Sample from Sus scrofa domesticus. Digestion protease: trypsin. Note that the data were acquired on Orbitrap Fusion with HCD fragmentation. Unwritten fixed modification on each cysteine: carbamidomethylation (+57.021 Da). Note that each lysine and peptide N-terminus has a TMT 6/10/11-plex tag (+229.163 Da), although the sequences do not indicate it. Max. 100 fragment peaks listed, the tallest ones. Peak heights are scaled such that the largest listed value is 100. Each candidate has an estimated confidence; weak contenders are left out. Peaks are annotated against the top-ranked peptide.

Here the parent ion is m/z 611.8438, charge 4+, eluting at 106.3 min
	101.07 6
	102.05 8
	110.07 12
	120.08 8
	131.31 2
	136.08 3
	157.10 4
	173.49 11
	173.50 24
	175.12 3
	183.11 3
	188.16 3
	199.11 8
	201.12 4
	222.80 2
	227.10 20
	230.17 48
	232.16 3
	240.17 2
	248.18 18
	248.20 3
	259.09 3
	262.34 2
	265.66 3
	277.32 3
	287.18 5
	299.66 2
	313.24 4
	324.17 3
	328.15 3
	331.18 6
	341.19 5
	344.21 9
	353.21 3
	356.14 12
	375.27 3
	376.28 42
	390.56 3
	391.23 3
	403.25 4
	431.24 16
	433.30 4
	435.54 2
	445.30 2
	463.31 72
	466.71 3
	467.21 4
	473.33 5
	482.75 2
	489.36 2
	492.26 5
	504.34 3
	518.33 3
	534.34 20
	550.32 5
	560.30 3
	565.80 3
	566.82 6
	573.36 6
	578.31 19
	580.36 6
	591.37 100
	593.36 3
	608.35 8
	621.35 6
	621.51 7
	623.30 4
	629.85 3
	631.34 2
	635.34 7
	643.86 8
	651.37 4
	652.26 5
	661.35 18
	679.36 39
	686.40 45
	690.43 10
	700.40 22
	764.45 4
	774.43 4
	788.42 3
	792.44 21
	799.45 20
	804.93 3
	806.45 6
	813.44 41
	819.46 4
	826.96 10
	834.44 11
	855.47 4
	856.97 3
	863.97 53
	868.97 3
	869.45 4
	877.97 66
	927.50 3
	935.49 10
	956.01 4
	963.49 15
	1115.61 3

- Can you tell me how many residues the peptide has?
  It contains 19 residues.

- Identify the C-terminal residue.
  K (lysine).

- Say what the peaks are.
  m/z 376.28: y1
m/z 463.31: y2
m/z 232.16: y2^2
m/z 534.34: y3
m/z 591.37: y4
m/z 690.43: y5
m/z 826.96: y14^2
m/z 344.21: b1
m/z 431.24: b2
m/z 578.31: b3
m/z 679.36: b4
m/z 792.44: b5
m/z 566.82: b8^2
m/z 643.86: b10^2
m/z 700.40: b11^2
m/z 813.44: b13^2
m/z 877.97: b14^2
m/z 927.50: b15^2
m/z 956.01: b16^2
m/z 445.30: y2-H2O
m/z 573.36: y4-H2O
m/z 287.18: y4-H2O^2
m/z 560.30: b3-H2O
m/z 661.35: b4-H2O
m/z 774.43: b5-H2O
m/z 1115.61: b8-NH3
m/z 635.34: b10-NH3^2
m/z 804.93: b13-NH3^2
m/z 868.97: b14-H2O^2
m/z 869.45: b14-NH3^2
m/z 403.25: a2
m/z 550.32: a3
m/z 651.37: a4
m/z 764.45: a5
m/z 157.10: int VG
m/z 199.11: int PE-CO
m/z 227.10: int PE
m/z 259.09: int EE
m/z 341.19: int PSR
m/z 356.14: int PEE
m/z 608.35: int PSRPGI
m/z 623.30: int PGIPEE
m/z 102.05: imm E
m/z 120.08: imm F
m/z 230.17: whole tag

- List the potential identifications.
  NSFTIPSRPGIPEEVGASK
Chance of being right: 99%

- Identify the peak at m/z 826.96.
  For m/z 826.96, the assignment is y14^2: the last 14 residues (PSRPGIPEEVGASK), charge 2+.

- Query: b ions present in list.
  b1, b2, b3, b4, b5, b8, b10, b11, b13, b14, b15 and b16.

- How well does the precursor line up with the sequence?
  The calculated m/z equals 611.8442; accordingly, the error equals -0.6 ppm.

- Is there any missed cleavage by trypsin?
  No site was missed.